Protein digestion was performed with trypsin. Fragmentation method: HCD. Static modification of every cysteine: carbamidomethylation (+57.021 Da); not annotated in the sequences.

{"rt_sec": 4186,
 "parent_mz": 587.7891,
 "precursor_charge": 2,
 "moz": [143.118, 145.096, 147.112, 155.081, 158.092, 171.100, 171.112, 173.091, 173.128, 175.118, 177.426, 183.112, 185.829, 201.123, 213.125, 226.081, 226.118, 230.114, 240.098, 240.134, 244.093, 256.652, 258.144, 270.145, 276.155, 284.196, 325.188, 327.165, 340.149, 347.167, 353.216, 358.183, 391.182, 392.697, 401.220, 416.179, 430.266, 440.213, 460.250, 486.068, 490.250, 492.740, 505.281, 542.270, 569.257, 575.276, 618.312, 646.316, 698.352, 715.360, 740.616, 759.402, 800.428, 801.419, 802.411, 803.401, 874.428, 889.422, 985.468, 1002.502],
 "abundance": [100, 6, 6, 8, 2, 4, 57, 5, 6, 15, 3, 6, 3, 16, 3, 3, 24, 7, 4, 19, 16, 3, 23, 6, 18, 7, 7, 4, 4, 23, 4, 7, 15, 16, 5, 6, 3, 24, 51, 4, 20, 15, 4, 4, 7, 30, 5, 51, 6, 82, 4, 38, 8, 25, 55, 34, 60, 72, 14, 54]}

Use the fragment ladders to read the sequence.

The precursor ion (m/z 587.7891, charge 2+) has a neutral mass of 1173.564 Da.

y ions read from the C-terminal end; the starting point is water plus a proton (19.018):
y1 175.118: +156.100 = R
y3 347.167: +172.049 = possibly D + G (order not shown)
y4 460.250: +113.083 = L/I
y5 575.276: +115.026 = D
y6 646.316: +71.040 = A
y7 759.402: +113.086 = L/I
y8 874.428: +115.026 = D
y9 1002.502: +128.074 = Q
Spacing between the final y ion and MH+: 172.07 = possibly A + T (order not shown)

b series (read from the N-terminus; start 1.007, a proton):
b2 173.091: +172.084 = possibly A + T (order not shown)
b4 416.179: +243.088 = possibly D + Q, or E + N, or G + W (order not shown)

Result: [172.084]QDLADL[172.049]R, incomplete where a mass is shown. Each L may be isoleucine.

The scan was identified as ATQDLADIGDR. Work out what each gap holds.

AT accounts for the 172.084 gap (calc. 172.085).
GD accounts for the 172.049 gap (calc. 172.048).
Whole peptide: calculated 1173.563 Da, measured 1173.564.

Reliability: confident, 99%
Identified fragments: 145.096 (a2), 155.081 (b2-H2O), 158.092 (y1-NH3), 173.091 (b2), 175.118 (y1), 347.167 (y3), 416.179 (b4), 460.250 (y4), 492.740 (y9-H2O^2), 575.276 (y5), 646.316 (y6), 759.402 (y7), 874.428 (y8), 985.468 (y9-NH3), 1002.502 (y9)
Likely interfering peptide: GILSSPQVDEK (2+, m/z 586.81): 147.112 (y1), 171.112 (b2), 276.155 (y2), 284.196 (b3), 391.182 (y3), 490.250 (y4), 618.312 (y5), 715.360 (y6), 889.422 (y8)